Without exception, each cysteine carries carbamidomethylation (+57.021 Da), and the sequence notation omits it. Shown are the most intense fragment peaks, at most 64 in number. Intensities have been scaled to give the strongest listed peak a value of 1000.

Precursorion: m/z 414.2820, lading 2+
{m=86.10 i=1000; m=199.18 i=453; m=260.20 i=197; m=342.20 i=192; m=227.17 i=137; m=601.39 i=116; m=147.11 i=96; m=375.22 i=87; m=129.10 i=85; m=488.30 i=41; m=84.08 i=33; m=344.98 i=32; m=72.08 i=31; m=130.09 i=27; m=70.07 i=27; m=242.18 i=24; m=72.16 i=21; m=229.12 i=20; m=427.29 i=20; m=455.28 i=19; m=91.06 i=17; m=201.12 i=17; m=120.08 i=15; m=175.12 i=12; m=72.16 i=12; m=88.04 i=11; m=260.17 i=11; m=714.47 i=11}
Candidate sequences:
1. LILLDLK (95%)
2. LIIIDIK (5%)
The I/L forms fit the peaks equally well.
Mods: none | Molecular formula: C40H74N8O10 | Precursor mass error: -4.0 ppm | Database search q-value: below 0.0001 | Precursor neutral mass: 826.549 Da | Order taken from the database: none
Peak identities, assuming the first:
- 84.08: imm K-NH3
- 86.10: imm L/I
- 88.04: imm D
- 129.10: y1-H2O
- 130.09: y1-NH3
- 147.11: y1
- 199.18: a2
- 201.12: internal-LD-CO
- 227.17: b2
- 229.12: internal-LD
- 242.18: y2-H2O
- 260.20: y2
- 342.20: internal-LLD
- 375.22: y3
- 455.28: internal-ILLD
- 488.30: y4
- 601.39: y5
- 714.47: y6

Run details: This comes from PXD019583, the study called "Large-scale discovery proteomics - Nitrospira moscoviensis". Sample origin: Nitrospira moscoviensis. Experimental condition: run type: fraction series; strain: M-1; genome: NZ_CP011801.1; material: cells; medium: NOB mineral salts medium with nitrite; setting: membrane bioreactor, steady state; extract: soluble protein fraction, high pH reversed-phase fractionated; fraction: high pH fraction 8. Enzyme used for proteolysis: trypsin. What were the spectra measured on? Q Exactive.